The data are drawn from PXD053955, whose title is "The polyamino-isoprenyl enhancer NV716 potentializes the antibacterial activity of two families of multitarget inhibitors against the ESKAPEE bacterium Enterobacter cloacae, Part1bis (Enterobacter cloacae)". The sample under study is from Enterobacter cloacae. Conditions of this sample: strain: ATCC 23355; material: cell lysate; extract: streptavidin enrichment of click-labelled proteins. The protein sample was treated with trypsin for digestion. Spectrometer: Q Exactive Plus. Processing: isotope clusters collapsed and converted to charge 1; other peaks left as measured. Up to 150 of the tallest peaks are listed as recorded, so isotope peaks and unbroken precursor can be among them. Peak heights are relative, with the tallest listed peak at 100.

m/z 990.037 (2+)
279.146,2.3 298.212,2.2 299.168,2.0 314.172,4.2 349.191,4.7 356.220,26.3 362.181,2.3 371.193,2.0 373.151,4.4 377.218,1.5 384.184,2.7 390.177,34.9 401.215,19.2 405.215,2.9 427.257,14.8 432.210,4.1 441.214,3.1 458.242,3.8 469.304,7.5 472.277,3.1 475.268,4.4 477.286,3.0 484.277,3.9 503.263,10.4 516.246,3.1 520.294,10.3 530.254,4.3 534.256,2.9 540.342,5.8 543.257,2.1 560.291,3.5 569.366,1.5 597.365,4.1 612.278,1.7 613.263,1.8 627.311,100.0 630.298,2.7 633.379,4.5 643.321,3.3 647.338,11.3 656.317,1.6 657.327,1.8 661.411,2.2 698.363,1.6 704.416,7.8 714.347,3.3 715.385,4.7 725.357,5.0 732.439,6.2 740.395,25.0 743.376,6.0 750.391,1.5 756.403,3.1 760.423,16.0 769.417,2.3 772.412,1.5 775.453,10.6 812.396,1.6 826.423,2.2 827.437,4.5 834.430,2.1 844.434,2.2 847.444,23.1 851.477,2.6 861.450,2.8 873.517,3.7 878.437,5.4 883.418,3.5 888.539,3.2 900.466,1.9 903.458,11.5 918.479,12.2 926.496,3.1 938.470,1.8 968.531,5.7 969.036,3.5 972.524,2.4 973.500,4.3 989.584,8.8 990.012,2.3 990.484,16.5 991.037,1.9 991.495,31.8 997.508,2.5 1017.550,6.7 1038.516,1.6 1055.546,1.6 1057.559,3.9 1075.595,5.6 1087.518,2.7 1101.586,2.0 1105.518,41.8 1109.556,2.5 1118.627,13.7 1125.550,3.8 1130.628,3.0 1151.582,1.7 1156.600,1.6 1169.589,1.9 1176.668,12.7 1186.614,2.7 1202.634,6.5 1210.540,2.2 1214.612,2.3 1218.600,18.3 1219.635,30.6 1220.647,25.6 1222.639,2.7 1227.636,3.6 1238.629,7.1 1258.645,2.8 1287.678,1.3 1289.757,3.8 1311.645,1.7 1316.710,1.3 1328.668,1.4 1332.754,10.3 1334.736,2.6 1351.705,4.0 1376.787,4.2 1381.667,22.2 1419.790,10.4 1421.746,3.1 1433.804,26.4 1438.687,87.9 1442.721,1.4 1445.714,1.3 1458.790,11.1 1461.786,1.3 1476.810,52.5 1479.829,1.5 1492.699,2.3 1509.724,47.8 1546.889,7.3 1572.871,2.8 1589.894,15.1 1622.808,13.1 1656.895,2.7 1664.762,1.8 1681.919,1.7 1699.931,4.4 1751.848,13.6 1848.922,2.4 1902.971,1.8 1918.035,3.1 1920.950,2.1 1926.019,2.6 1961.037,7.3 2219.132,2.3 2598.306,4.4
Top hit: FNQIGSLTETLAAIK[Carbamyl]MAK
Reliability: 80%
Other candidates: FNQIGSLTETLAAIKMAK[Carbamyl], probability 10%
Same sequence; the site is what is uncertain.
Precursor neutral mass: 1978.059 Da
Annotation (first sequence): 349.19 y3 | 362.18 a3 | 373.15 b3-17 | 390.18 b3 | 475.27 a4 | 503.26 b4 | 520.29 y4 | 543.26 b5-17 | 560.29 b5 | 630.30 b6-17 | 633.38 y5 | 704.42 y6 | 743.38 b7-17 | 775.45 y7 | 844.43 b8-17 | 861.45 b8 | 888.54 y8 | 1101.59 y10-17 | 1118.63 y10 | 1186.61 b11-18 | 1202.63 y11-17 | 1258.65 b12-17 | 1328.67 b13-18 | 1332.75 y12 | 1419.79 y13 | 1458.79 y14-18 | 1476.81 y14 | 1572.87 y15-17 | 1589.89 y15 | 1699.93 y16-18